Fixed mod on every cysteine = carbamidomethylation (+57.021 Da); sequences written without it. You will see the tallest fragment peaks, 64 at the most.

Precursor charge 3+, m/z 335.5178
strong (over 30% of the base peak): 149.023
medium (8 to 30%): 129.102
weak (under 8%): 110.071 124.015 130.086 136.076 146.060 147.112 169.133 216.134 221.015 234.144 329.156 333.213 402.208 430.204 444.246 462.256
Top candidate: GRDTIEVSK
Probability correct: 0.99
Alternative assignments: none
PTMs: none | Chemical formula: C41H73N13O16 | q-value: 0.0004 | Source protein: Prolow-density lipoprotein receptor-related protein 1 (LRP1, F6PMY4) | Residues whose order the peaks leave open: G1-D3
Assigned peaks: 129.102 y1-H2O; 130.086 y1-NH3; 147.112 y1; 216.134 y2-H2O; 234.144 y2; 329.156 b3; 333.213 y3; 402.208 a4; 430.204 b4; 444.246 y4-H2O; 462.256 y4

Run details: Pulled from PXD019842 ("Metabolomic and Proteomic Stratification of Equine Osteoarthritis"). Source species: Equus caballus. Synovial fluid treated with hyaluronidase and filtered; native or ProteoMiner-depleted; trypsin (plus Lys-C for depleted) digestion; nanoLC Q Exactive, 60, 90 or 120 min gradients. The sample: material: synovial fluid; extract: ProteoMiner depleted. Protein digestion was performed with trypsin. Which instrument? Q Exactive.